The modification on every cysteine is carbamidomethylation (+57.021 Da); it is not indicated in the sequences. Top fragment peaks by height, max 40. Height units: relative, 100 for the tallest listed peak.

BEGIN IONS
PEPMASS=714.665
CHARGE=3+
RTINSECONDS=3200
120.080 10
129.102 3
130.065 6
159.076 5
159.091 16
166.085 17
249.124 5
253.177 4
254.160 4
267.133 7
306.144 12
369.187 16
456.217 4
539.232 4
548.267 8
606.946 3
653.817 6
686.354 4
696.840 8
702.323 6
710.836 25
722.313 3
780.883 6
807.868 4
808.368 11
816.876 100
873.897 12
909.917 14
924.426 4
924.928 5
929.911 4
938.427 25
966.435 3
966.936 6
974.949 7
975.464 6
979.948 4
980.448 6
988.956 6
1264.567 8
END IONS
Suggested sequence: RPDSPGSGNARPNNPDWGTF
Match probability: 0.99
Competing matches: -
Molecular formula: C91H132N30O31
Monoisotopic mass: 2140.9675 Da
Matched intensity: 78%
Backbone bonds with an ion: 10 of 19
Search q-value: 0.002
Protein match: Fibrinogen alpha chain (FGA, P02671)
Protein's organism: Homo sapiens
Precursor neutral mass: 2140.973 Da
Residues the ladder does not order: R1-P2, P5-R11, P12-N13, P15-D16
Fragment ions:
mz,ion
816.876,b16++
710.836,b14++
938.427,b18++
166.085,y1+
369.187,b3+
159.091,immonium W
909.917,b17++
306.144,y3-H2O+
808.368,b16-NH3++
120.080,immonium F
548.267,b11++
267.133,y2+
702.323,b14-NH3++
980.448,b19-H2O++ M+1
988.956,b19++
653.817,b13++
159.076,internal GT
249.124,y2-H2O+
979.948,b19-H2O++
456.217,b4+
929.911,b18-NH3++
807.868,b16-H2O++
254.160,b2+
722.313,y6+

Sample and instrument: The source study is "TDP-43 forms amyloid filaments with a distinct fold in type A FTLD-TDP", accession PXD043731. Source species: Homo sapiens. The proteins had been digested by chymotrypsin. Instrument and fragmentation method: Orbitrap Eclipse, HCD.